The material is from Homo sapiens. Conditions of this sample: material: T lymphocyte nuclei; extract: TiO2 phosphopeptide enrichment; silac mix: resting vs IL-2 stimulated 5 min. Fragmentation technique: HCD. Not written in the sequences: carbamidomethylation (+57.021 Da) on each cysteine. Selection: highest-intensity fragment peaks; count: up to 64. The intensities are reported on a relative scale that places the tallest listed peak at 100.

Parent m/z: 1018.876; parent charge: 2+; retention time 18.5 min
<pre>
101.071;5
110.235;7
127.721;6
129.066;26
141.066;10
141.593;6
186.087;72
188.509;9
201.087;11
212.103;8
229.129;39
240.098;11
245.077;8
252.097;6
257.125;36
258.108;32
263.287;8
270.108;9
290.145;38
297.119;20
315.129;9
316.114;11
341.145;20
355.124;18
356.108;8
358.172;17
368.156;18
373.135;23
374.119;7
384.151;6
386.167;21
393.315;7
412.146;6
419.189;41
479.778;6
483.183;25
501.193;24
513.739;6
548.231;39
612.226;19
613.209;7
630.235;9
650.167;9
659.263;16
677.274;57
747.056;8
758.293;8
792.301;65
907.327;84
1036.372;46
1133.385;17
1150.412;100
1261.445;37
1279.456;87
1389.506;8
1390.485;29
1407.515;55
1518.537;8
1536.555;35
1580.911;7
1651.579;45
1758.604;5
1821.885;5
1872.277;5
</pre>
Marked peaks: 101.071 a2; 129.066 b2; 186.087 b3; 201.087 AE internal; 229.129 a4; 240.098 EQ-H2O internal; 245.077 ED internal; 257.125 b4; 258.108 EQ internal; 290.145 y2; 315.129 GGAE internal; 316.114 AED internal; 355.124 DEQ-H2O internal; 356.108 EDE-H2O internal; 358.172 a5; 368.156 b5-H2O; 373.135 DEQ internal; 374.119 EDE internal; 386.167 b5; 419.189 y3; 483.183 b6-H2O; 501.193 b6; 548.231 y4; 612.226 b7-H2O; 630.235 b7; 659.263 y5-H2O; 677.274 y5; 758.293 b8; 792.301 y6; 907.327 y7; 1036.372 y8; 1133.385 y9-NH3; 1150.412 y9; 1261.445 y10-H2O; 1279.456 y10; 1389.506 y11-H2O; 1390.485 y11-NH3; 1407.515 y11; 1518.537 y12-H2O; 1536.555 y12; 1651.579 y13
Assignment: AGGAEDEQENEDDEEERD, probability 99%
Protein's organism: Homo sapiens
Precursor neutral mass: 2035.737 Da
Residues the ladder does not order: A1-G2, R17-D18